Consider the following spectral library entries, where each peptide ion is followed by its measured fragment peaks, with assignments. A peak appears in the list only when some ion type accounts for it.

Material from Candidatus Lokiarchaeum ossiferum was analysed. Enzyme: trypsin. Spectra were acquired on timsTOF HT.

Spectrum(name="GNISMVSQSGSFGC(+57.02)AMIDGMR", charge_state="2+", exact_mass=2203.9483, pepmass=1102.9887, Mz=[363.184, 503.226, 591.291, 602.300, 689.330, 722.333, 817.390, 961.438, 1048.469, 1093.981, 1094.457, 1094.492, 1177.525, 1301.526, 1388.572, 1603.664], relInt=[0.379, 0.884, 0.445, 0.923, 0.345, 0.486, 0.348, 0.544, 0.633, 0.533, 0.851, 1.000, 0.354, 0.359, 0.970, 0.323], ion=["y3", "b5", "y5", "b6", "b7", "y6", "b8", "b10", "b11", "precursor-H2O++", "precursor-NH3++", "precursor-H2O++ 13C", "b12-H2O", "y12", "y13", "y15"])
Match confidence: very strong, 99%

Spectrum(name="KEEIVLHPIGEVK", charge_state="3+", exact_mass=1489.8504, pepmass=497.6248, Mz=[321.696, 370.163, 387.191, 416.733, 491.952, 552.840, 571.344, 599.340, 608.363, 623.346, 642.387, 672.881, 681.885, 684.434, 695.394, 712.427, 779.441, 821.493, 849.491], relInt=[0.326, 0.094, 0.096, 0.120, 0.358, 0.084, 0.124, 0.246, 0.093, 0.187, 1.000, 0.130, 0.257, 0.283, 0.139, 0.317, 0.313, 0.106, 0.231], ion=["y6++", "b3-NH3", "b3", "b7-NH3++", "precursor-NH3+++", "y10++", "a5", "b5", "y11-H2O++", "b11++", "y6", "b12++", "y12++", "a6", "b6-NH3", "b6", "y7", "a7", "b7"])
Match confidence: very strong, 99%

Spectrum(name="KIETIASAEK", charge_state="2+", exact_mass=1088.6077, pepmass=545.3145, Mz=[354.204, 434.229, 505.261, 536.309, 536.795, 600.344, 618.341, 719.392, 743.436, 796.460, 830.419, 848.436, 943.506, 961.522], relInt=[0.046, 0.080, 0.207, 0.202, 0.679, 0.325, 0.060, 0.341, 0.057, 0.101, 0.131, 1.000, 0.086, 0.548], ion=["b3-NH3", "y4", "y5", "precursor-H2O++", "precursor-NH3++", "y6-H2O", "y6", "y7", "b7", "b8-H2O", "y8-H2O", "y8", "b9", "y9"])
Match confidence: very strong, 99%

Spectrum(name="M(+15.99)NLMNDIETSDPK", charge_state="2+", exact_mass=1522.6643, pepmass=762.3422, Mz=[262.082, 375.168, 446.230, 506.206, 529.258, 547.279, 676.316, 735.266, 753.831, 754.327, 789.398, 831.340, 904.426, 977.398, 1018.463, 1132.486, 1149.511, 1262.597], relInt=[0.207, 0.796, 0.061, 0.092, 0.088, 0.172, 0.286, 0.066, 0.291, 0.378, 0.374, 0.093, 0.378, 0.080, 1.000, 0.083, 0.805, 0.335], ion=["b2", "b3", "y4", "b4", "y5-H2O", "y5", "y6", "b6", "precursor-NH3++", "precursor-NH3++ 13C", "y7", "b7-NH3", "y8", "b8", "y9", "y10-NH3", "y10", "y11"])
Match confidence: very strong, 99%